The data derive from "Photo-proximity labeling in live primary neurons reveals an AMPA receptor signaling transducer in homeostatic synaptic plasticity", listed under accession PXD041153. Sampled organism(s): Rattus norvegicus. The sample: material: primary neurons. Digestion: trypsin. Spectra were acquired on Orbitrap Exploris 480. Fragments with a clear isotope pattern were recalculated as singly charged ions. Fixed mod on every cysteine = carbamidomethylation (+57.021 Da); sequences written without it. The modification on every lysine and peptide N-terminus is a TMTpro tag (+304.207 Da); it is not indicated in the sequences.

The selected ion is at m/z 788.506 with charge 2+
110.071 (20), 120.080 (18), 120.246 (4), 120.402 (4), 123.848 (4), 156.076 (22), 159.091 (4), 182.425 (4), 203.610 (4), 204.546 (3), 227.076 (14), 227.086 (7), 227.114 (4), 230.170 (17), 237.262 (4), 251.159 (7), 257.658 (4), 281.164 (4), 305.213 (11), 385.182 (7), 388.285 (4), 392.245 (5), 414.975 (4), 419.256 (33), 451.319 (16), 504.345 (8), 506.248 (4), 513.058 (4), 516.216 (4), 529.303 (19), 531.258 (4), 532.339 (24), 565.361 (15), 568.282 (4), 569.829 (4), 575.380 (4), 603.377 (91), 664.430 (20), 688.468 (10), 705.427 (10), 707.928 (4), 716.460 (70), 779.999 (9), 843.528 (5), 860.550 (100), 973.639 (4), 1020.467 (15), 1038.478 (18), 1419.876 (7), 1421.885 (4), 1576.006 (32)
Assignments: 451.32 is y1 | 565.36 is y2 | 664.43 is y3 | 860.55 is y5 | 973.64 is y6 | 419.26 is b1 | 532.34 is b2 | 603.38 is b3 | 716.46 is b4 | 843.53 is y5-NH3 | 504.35 is a2 | 575.38 is a3 | 688.47 is a4 | 780.00 is p-NH3²⁺ | 1576.01 is p | 305.21 is intact tag
Suggested sequence: NLAIPVVNK (confident, 99%)
Calculated mass: 1575.0005 Da | Cleavages seen: 7 of 8 | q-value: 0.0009 | Source protein: Rap1 GTPase-GDP dissociation stimulator 1 (Rap1gds1, A0A0G2K1D2) | Taxon: Rattus norvegicus | Order not fixed by the main ion series: P5-V6